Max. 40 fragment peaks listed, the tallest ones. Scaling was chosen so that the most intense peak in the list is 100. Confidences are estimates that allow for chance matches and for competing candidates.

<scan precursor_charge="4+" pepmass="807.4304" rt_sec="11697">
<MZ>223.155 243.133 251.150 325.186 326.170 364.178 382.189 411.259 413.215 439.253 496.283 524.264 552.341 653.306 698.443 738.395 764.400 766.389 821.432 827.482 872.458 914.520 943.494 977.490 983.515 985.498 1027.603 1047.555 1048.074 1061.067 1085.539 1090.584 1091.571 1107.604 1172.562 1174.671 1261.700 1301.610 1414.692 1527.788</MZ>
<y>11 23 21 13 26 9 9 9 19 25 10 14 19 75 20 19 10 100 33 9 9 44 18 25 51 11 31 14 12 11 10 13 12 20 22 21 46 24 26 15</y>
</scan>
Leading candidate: HLMAAEIPNIK[Carbamyl]PDILIIESTYGTHIHEK, secure, 99%
PTMs: carbamylation on K11 | Formula: C145H232N38O43S | Theoretical neutral mass: 3225.6856 Da | Mass error: +2.1 ppm | Protein match: Cleavage and polyadenylation specificity factor subunit 3 (CPSF3, Q9UKF6) | Position in protein: 187-214
Assignments: a2 = 223.155, int EI = 243.133, b2 = 251.150, int IPN = 325.186, int PDI = 326.170, b3-H2O = 364.178, b3 = 382.189, y3 = 413.215, int PDIL = 439.253, b5 = 524.264, int PDILI = 552.341, b6 = 653.306, a7 = 738.395, y6 = 764.400, b7 = 766.389, y7 = 821.432, b9 = 977.490, y17²⁺ = 983.515, y9 = 1085.539, b10 = 1090.584, y10 = 1172.562, y11 = 1301.610, y12 = 1414.692, y13 = 1527.788

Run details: The sample was obtained from Homo sapiens. The sample: strain: LoVo. The digestion used trypsin. Fragmentation method: HCD.